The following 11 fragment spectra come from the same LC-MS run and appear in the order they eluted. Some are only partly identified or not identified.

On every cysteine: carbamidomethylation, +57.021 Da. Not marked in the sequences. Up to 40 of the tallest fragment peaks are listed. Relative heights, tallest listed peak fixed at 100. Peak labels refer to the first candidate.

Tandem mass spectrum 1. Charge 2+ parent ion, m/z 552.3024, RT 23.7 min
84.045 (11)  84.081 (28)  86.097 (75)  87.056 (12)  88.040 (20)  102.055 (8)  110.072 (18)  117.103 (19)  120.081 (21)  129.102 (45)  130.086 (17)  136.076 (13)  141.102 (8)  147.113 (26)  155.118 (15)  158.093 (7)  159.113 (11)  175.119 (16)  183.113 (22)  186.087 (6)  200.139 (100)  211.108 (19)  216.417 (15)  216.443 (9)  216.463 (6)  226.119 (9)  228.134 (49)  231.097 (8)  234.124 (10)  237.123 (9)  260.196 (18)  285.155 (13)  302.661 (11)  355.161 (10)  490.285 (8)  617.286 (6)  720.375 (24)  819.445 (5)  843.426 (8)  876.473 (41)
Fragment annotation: y1+ at 147.11 | y2+ at 260.20 | y4+ at 490.29 | y6+ at 720.38 | y7+ at 819.45 | y8+ at 876.47 | b2+ at 228.13 | b3+ at 285.16 | y1-H2O+ at 129.10 | y1-NH3+ at 130.09 | b2-NH3+ at 211.11 | a1+ at 87.06 | a2+ at 200.14 | int(TE) at 231.10 | immonium E-H2O at 84.05 | immonium K-NH3 at 84.08 | immonium L/I at 86.10 | immonium E at 102.06
Likeliest peptide: NLGVTETELK
Probability correct: 0.99
Backbone bonds with an ion: 6 of 9; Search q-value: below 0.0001

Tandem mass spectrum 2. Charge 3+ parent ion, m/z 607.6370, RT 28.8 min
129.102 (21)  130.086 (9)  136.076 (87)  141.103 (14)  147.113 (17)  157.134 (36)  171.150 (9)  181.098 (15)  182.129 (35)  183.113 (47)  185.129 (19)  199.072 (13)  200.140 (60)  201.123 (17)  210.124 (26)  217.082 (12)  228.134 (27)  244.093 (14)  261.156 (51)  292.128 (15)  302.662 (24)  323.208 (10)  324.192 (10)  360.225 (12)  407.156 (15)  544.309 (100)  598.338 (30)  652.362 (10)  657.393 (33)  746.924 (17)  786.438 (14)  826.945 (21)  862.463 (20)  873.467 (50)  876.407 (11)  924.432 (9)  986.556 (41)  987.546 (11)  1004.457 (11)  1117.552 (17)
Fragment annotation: y1+ at 147.11 | y2+ at 261.16 | y7+ at 876.41 | y8+ at 1004.46 | y9+ at 1117.55 | b2+ at 185.13 | y1-H2O+ at 129.10 | y1-NH3+ at 130.09 | a2+ at 157.13 | int(YQD) at 407.16 | immonium Y at 136.08
Likeliest peptide: LAYQDILQEENKDNK
Probability correct: 0.90
Backbone bonds with an ion: 6 of 14; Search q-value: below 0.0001

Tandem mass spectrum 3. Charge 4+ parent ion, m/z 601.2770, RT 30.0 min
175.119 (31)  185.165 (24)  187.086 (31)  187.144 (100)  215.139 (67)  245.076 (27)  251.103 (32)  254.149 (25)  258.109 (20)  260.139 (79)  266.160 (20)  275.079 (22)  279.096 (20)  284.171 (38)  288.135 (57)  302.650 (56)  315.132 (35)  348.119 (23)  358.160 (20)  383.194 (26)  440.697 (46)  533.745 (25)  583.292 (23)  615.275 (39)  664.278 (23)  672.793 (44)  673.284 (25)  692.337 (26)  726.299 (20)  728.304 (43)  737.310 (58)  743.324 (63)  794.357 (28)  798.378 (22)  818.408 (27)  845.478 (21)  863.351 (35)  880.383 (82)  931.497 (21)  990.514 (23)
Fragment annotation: y2+ at 284.17 | y5+ at 583.29 | y6+ at 743.32 | y7+ at 880.38 | y7++ at 440.70 | y9++ at 533.75 | y10++ at 615.28 | y11++ at 672.79 | y12++ at 737.31 | b2+ at 288.14 | y2-H2O+ at 266.16 | y6-NH3+ at 726.30 | y7-NH3+ at 863.35 | y11-NH3++ at 664.28 | y12-H2O++ at 728.30 | b7-H2O+ at 798.38 | a2+ at 260.14 | int(LT-CO) at 187.14 | int(LT) at 215.14 | int(ED) at 245.08 | int(YS) at 251.10 | int(QE) at 258.11 | int(CN) at 275.08 | int(DY) at 279.10 | int(LED) at 358.16
Likeliest peptide: TWQEGLTLEDYSVHCNANHK
Probability correct: 0.90
Backbone bonds with an ion: 9 of 19; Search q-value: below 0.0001

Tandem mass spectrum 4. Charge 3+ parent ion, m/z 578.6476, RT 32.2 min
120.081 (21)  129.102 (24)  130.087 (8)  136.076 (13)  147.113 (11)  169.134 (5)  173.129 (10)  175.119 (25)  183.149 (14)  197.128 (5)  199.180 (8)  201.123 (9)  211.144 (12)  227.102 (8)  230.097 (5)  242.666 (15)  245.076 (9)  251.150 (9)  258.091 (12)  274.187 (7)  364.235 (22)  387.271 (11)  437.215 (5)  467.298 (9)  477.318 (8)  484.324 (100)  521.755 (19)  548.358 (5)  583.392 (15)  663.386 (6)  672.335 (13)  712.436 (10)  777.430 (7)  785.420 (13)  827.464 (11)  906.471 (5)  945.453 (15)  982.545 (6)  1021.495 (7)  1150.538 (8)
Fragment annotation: y1+ at 175.12 | y2+ at 274.19 | y3+ at 387.27 | y4+ at 484.32 | y4++ at 242.67 | y5+ at 583.39 | y6+ at 712.44 | y7+ at 827.46 | b3+ at 364.24 | b4+ at 477.32 | b5+ at 548.36 | b6+ at 663.39 | b7+ at 777.43 | b8+ at 906.47 | b9+ at 1021.50 | b10+ at 1150.54 | y4-NH3+ at 467.30 | a2+ at 199.18 | int(VP-CO) at 169.13 | int(PL-CO) at 183.15 | int(VP) at 197.13 | int(PL) at 211.14 | int(ED) at 245.08 | int(IH) at 251.15 | int(HLAD) at 437.22
Likeliest peptide: LIHLADNEDEVPLVR at M+1
Probability correct: 0.90
Backbone bonds with an ion: 12 of 14

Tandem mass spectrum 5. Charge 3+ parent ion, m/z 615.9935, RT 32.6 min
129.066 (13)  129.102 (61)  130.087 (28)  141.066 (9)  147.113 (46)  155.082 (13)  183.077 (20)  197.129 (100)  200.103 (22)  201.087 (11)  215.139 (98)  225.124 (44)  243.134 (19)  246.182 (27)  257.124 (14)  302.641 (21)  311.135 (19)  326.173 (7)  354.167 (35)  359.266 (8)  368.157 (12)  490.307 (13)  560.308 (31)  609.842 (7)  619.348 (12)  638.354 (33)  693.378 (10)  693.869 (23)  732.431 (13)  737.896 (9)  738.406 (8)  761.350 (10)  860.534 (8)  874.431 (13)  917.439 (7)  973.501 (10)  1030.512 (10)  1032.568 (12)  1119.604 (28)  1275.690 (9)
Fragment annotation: y1+ at 147.11 | y2+ at 246.18 | y3+ at 359.27 | y4+ at 490.31 | y5+ at 619.35 | y6+ at 732.43 | y7+ at 860.53 | y9+ at 1032.57 | y10+ at 1119.60 | y10++ at 560.31 | y11++ at 609.84 | y12+ at 1275.69 | y12++ at 638.35 | y14++ at 737.90 | b2+ at 243.13 | y1-H2O+ at 129.10 | y1-NH3+ at 130.09 | y13-H2O++ at 693.38 | y13-NH3++ at 693.87 | b2-H2O+ at 225.12 | b3-H2O+ at 354.17 | a2+ at 215.14 | int(EA-H2O) at 183.08 | int(AQ) at 200.10 | int(EA) at 201.09 | int(AQG) at 257.12
Likeliest peptide: ELEAQGVSGDKLEMLVK
Probability correct: 0.99
Backbone bonds with an ion: 13 of 16; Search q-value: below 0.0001

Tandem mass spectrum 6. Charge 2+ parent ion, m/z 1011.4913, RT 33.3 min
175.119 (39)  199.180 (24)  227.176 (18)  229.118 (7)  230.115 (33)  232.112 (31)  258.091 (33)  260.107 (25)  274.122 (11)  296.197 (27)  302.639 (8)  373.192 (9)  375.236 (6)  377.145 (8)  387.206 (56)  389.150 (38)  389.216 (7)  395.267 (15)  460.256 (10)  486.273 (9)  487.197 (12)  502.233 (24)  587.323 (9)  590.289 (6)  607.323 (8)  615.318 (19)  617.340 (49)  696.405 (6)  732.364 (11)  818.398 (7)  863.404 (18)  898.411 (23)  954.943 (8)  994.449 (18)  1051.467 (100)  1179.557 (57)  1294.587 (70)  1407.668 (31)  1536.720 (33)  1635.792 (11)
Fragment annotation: y1+ at 175.12 | y3+ at 375.24 | y5+ at 617.34 | y6+ at 732.36 | y7+ at 863.40 | y8+ at 994.45 | y9+ at 1051.47 | y10+ at 1179.56 | y10++ at 590.29 | y11+ at 1294.59 | y12+ at 1407.67 | y13+ at 1536.72 | y14+ at 1635.79 | y14++ at 818.40 | y15++ at 898.41 | y16++ at 954.94 | b2+ at 227.18 | b3+ at 387.21 | b4+ at 486.27 | b5+ at 615.32 | a2+ at 199.18 | a5+ at 587.32 | int(VE) at 229.12 | int(CV-CO) at 232.11 | int(CV) at 260.11 | int(LC) at 274.12 | int(LCV) at 373.19 | int(CVE) at 389.15 | int(LCVE) at 502.23
Likeliest peptide: LLCVEIDKGMMDNQSIR
Probability correct: 0.99
Backbone bonds with an ion: 14 of 16; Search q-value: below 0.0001

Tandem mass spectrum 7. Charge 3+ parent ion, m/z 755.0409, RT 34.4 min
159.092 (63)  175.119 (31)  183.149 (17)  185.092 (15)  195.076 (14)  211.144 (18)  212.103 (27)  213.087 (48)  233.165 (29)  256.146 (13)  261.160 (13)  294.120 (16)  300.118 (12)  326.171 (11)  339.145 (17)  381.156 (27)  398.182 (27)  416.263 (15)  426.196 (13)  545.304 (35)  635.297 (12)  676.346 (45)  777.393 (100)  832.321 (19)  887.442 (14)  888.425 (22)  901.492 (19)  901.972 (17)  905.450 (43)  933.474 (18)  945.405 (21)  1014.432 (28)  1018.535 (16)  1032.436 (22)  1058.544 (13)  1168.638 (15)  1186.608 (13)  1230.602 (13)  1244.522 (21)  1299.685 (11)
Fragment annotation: y5+ at 635.30 | y17++ at 933.47 | b2+ at 212.10 | b3+ at 398.18 | y12-H2O++ at 676.35 | b2-NH3+ at 195.08 | b3-NH3+ at 381.16 | b9-NH3+ at 1014.43 | int(PNVD) at 426.20 | immonium W at 159.09
Likeliest peptide: NPWPNVDAHSGVLLQHFGM(ox)K
Probability correct: 0.60
Alternatives: another sequence or form (confidence 0.40)
Looks chimeric with: IFCCHGGLSPDLQTMEQIR, 3+, precursor 754.69. Ions: y1+ at 175.12 | b2+ at 261.16 | y3+ at 416.26 | y4+ at 545.30 | y6+ at 777.39 | b7+ at 832.32 | y7+ at 905.45 | b8+ at 945.41 | y8+ at 1018.54 | b9+ at 1032.44 | b11+ at 1244.52

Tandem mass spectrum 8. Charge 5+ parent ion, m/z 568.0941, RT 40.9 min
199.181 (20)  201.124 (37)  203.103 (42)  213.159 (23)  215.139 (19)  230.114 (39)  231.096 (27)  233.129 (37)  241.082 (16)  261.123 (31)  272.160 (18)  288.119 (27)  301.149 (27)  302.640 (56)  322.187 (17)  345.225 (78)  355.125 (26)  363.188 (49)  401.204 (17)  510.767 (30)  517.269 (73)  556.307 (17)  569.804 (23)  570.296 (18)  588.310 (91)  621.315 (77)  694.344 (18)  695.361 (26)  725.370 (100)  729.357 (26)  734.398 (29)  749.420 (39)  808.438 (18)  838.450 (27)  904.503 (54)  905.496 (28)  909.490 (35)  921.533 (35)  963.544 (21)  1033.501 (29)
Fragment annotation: y3+ at 345.23 | y5+ at 517.27 | y6+ at 588.31 | y7+ at 725.37 | y7++ at 363.19 | y8+ at 838.45 | y9+ at 909.49 | y11++ at 569.80 | b12++ at 729.36 | y6-H2O+ at 570.30 | y10-NH3++ at 510.77 | b2-NH3+ at 241.08 | b3-H2O+ at 355.13 | b9-NH3+ at 1033.50 | a2+ at 230.11 | int(LT) at 215.14 | int(PY-CO) at 233.13 | int(PY) at 261.12 | int(TQA) at 301.15 | int(ALH) at 322.19
Likeliest peptide: QEDLKDALHPYFQLTQAIHAGDLGR
Probability correct: 0.90
Backbone bonds with an ion: 8 of 24; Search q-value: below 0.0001

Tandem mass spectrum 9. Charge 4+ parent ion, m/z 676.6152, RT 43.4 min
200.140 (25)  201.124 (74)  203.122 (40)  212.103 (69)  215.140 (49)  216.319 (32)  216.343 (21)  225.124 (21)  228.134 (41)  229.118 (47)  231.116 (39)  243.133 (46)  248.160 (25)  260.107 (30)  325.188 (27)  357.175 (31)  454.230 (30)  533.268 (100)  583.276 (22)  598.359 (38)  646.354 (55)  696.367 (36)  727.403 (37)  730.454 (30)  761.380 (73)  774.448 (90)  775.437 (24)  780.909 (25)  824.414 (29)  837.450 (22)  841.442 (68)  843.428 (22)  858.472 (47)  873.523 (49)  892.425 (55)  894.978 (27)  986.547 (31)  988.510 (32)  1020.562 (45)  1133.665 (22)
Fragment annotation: y2+ at 248.16 | y7+ at 774.45 | y8+ at 873.52 | y10+ at 1133.67 | y12++ at 696.37 | y15++ at 858.47 | b5+ at 598.36 | b6+ at 727.40 | b7+ at 841.44 | b8+ at 988.51 | b7-NH3+ at 824.41 | int(PNL) at 325.19 | int(LEN) at 357.18 | int(PNLE) at 454.23 | int(PNLEE) at 583.28
Likeliest peptide: KLENLENFPNLEELFVGNNKITK
Probability correct: 0.90
Backbone bonds with an ion: 9 of 22; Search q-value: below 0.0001

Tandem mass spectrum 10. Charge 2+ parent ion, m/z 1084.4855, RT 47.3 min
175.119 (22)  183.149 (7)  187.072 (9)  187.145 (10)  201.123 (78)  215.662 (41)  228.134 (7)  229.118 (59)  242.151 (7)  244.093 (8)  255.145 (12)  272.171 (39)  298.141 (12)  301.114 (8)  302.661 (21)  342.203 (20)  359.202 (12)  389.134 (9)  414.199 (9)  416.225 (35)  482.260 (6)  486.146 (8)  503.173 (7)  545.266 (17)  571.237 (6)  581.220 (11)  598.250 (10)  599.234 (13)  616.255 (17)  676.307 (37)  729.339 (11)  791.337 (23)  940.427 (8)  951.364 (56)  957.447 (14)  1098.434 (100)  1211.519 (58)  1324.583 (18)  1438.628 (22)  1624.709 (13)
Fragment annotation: y1+ at 175.12 | y2+ at 272.17 | y3+ at 359.20 | y4+ at 416.23 | y5+ at 545.27 | y6+ at 676.31 | y7+ at 791.34 | y8+ at 951.36 | y9+ at 1098.43 | y10+ at 1211.52 | y12+ at 1438.63 | y14+ at 1624.71 | b2+ at 229.12 | b3+ at 342.20 | b9+ at 957.45 | y2-NH3+ at 255.15 | b9-NH3+ at 940.43 | a2+ at 201.12 | int(GE) at 187.07 | int(NL) at 228.13 | int(EN) at 244.09 | int(GEN) at 301.11 | int(GENL) at 414.20
Likeliest peptide: DIISDGENLLFCDMEGSPR
Probability correct: 0.99
Backbone bonds with an ion: 14 of 18; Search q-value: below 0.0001

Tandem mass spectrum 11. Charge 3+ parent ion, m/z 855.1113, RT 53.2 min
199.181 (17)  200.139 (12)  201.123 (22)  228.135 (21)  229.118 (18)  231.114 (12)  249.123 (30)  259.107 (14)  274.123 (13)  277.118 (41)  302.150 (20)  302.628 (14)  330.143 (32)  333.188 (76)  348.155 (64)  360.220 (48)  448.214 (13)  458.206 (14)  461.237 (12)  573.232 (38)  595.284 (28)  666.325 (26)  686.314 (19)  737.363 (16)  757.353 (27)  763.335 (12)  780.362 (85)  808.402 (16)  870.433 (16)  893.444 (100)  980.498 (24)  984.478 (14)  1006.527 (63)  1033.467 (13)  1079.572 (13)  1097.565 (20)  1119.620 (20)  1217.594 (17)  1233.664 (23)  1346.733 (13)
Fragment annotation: y3+ at 333.19 | y4+ at 448.21 | y5+ at 595.28 | y6+ at 666.33 | y7+ at 780.36 | y8+ at 893.44 | y9+ at 1006.53 | y10+ at 1119.62 | y11+ at 1233.66 | y12+ at 1346.73 | b2+ at 277.12 | b3+ at 348.16 | b4+ at 461.24 | b9+ at 1033.47 | b11+ at 1217.59 | y7-NH3+ at 763.34 | b2-H2O+ at 259.11 | b3-H2O+ at 330.14 | a2+ at 249.12 | int(LN-CO) at 200.14 | int(DL-CO) at 201.12 | int(LN) at 228.14 | int(DL) at 229.12 | int(PTCV) at 458.21 | int(PTCVD) at 573.23 | int(PTCVDL) at 686.31
Likeliest peptide: EFALPTCVDLALNLLLNAFDGTR
Probability correct: 0.99
Backbone bonds with an ion: 14 of 22; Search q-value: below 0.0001

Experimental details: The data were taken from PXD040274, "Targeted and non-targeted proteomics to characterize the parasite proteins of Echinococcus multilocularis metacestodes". The sample analysed here came from Echinococcus multilocularis. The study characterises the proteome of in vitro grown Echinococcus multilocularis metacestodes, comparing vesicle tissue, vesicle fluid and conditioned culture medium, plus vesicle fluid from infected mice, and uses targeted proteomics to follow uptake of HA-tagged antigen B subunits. Experimental condition: material: metacestode vesicle tissue; method: nanoLC C18, Q Exactive, data-dependent label-free. Enzyme: trypsin. Fragmentation technique: HCD.